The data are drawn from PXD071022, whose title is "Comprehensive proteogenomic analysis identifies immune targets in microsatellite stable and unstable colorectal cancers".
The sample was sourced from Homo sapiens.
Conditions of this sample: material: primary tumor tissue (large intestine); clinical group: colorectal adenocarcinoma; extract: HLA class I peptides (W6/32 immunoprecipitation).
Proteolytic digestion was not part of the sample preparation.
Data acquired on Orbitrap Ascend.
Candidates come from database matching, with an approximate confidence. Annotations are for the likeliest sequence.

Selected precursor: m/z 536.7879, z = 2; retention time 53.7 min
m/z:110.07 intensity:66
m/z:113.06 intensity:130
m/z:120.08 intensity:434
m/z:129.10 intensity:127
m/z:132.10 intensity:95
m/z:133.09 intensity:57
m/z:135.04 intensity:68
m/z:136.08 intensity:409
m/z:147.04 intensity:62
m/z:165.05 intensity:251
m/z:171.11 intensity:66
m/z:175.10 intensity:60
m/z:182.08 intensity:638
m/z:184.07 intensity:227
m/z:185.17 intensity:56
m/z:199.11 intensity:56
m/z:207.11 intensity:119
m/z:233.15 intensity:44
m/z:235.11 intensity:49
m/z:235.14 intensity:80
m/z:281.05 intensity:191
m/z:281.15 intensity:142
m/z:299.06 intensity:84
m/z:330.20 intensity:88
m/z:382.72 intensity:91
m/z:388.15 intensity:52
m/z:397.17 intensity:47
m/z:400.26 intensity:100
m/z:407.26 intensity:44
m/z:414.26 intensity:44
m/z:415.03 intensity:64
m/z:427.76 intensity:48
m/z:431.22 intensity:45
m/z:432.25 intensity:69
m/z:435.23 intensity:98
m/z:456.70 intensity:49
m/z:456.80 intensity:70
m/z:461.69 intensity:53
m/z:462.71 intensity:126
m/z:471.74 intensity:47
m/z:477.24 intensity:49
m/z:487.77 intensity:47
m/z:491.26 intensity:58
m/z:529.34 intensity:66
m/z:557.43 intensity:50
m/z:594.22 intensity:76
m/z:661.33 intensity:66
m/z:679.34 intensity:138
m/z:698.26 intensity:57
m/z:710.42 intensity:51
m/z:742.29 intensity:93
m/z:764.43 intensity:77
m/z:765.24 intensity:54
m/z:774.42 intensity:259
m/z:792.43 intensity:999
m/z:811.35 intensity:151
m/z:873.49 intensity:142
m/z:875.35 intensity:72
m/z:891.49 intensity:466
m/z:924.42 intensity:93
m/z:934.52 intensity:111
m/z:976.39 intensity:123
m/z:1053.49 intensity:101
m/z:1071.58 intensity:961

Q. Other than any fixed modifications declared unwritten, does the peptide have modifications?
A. No, none to report.

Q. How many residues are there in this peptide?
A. 9 residues in total.

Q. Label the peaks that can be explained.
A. Imm-F at 120.08, Imm-Y at 136.08, y1 at 182.08, a2 at 207.11, b2 at 235.11, y2 at 281.15, int. SQKS at 431.22, b4 at 491.26, b6-H2O at 661.33, b6 at 679.34, y6 at 710.42, a7 at 764.43, b7-H2O at 774.42, b7 at 792.43, b8-H2O at 873.49, b8 at 891.49

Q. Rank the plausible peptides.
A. FSQKSTLVY
Assignment confidence: firm, 99%

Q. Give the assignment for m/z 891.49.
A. The peak at m/z 891.49 is the ion b8, which here means the first 8 residues (FSQKSTLV), charge 1+.